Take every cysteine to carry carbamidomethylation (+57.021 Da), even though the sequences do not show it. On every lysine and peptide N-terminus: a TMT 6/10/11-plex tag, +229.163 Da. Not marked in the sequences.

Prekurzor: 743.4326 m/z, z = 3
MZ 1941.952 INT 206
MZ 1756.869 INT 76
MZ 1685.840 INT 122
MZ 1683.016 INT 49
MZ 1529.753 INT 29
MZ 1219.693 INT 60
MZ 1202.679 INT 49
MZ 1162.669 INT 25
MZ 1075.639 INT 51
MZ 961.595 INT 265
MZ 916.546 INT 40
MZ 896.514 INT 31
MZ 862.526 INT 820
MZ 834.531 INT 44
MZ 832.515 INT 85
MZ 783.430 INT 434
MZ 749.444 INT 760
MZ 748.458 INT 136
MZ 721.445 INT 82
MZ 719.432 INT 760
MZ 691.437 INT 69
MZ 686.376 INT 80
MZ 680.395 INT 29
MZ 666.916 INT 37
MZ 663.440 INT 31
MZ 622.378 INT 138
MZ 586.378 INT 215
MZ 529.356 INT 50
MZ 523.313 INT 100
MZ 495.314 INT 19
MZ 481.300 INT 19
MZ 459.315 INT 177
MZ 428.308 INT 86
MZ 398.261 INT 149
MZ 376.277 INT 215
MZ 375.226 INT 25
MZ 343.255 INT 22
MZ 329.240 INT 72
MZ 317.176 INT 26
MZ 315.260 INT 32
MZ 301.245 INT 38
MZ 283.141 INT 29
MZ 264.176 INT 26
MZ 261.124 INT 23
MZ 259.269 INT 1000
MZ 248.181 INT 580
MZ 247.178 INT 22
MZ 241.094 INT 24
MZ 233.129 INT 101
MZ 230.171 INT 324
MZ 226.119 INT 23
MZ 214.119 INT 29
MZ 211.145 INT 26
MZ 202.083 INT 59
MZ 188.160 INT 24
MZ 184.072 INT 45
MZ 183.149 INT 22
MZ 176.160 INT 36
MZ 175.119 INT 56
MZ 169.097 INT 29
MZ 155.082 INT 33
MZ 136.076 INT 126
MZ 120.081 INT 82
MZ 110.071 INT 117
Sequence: VVTGYLVNSGLLPYM(ox)K
Confidence in the match: 99%
Formula: C98[13C]8H172N20[15N]2O27S; Intensity explained: 62%; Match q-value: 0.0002; From protein: Aconitate hydratase A (citB, P09339); Protein positions: 490-505; Organism: Bacillus subtilis; Neutral mass: 2227.276 Da
Fragment matches: y1 376.277, y2 523.313, y3 686.376, y4 783.430, y5 896.514, b1 329.240, b2 428.308, b3 529.356, b4 586.378, b5 749.444, b6 862.526, b7 961.595, b8 1075.639, b9 1162.669, b10 1219.693, y2-CH4SO 459.315, y3-CH4SO 622.378, y4-CH4SO 719.432, y5-CH4SO 832.515, a1 301.245, a5 721.445, a6 834.531, int LP-CO 183.149, int NS-H2O 184.072, int NS 202.083, int LP 211.145, int VN 214.119, int PY-CO 233.129, int PY 261.124, Y immonium 136.076, intact tag 230.171

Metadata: Species: Bacillus subtilis PY79. Enzyme: trypsin. Mass spectrometer used: Orbitrap Fusion.